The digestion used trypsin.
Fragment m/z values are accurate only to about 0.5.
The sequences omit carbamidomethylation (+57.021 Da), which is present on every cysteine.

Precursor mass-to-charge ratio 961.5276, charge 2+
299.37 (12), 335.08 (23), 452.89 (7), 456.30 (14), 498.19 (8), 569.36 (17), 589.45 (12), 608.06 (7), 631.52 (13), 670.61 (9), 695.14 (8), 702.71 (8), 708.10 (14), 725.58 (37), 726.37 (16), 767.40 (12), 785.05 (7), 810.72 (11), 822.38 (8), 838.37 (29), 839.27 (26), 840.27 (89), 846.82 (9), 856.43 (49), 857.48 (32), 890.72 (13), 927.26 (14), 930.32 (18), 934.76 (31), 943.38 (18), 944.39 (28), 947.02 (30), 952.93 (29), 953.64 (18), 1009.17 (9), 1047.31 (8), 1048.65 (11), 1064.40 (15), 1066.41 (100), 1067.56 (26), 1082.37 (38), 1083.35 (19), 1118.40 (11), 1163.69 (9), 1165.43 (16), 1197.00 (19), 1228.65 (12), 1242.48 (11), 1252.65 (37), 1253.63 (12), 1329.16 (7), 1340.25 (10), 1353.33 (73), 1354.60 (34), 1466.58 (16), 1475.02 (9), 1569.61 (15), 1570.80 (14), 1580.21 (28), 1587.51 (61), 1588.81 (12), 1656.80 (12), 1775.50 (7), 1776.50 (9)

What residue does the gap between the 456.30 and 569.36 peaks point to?
That is a gap of 113.06, so it matches leucine or isoleucine (L/I) (residue mass 113.08).

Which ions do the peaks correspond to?
- 335.08: y3
- 456.30: b4
- 569.36: b5
- 822.38: y7-H2O
- 838.37: b8-H2O
- 840.27: y7
- 856.43: b8
- 857.48: b8 isotope
- 1064.40: b10-H2O
- 1066.41: y9
- 1067.56: y9 isotope
- 1082.37: b10
- 1083.35: b10 isotope
- 1165.43: y10
- 1252.65: y11
- 1253.63: y11 isotope
- 1353.33: y12
- 1466.58: y13
- 1569.61: b14-H2O
- 1587.51: b14
- 1656.80: b15-H2O

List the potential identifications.
LDINITSVLIDQYVSTK (prob. 0.99)

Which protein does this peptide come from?
Intermembrane lipid transfer protein VPS13D (VPS13D, Q5THJ4), residues 2800 to 2816.

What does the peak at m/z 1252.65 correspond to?
The ion y11 accounts for m/z 1252.65: the last 11 residues (SVLIDQYVSTK), charge 1+.

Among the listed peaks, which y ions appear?
y3, y7, y9, y10, y11, y12 and y13.

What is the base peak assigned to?
The signal at m/z 1066.41 is annotated y9: the last 9 residues (LIDQYVSTK), charge 1+.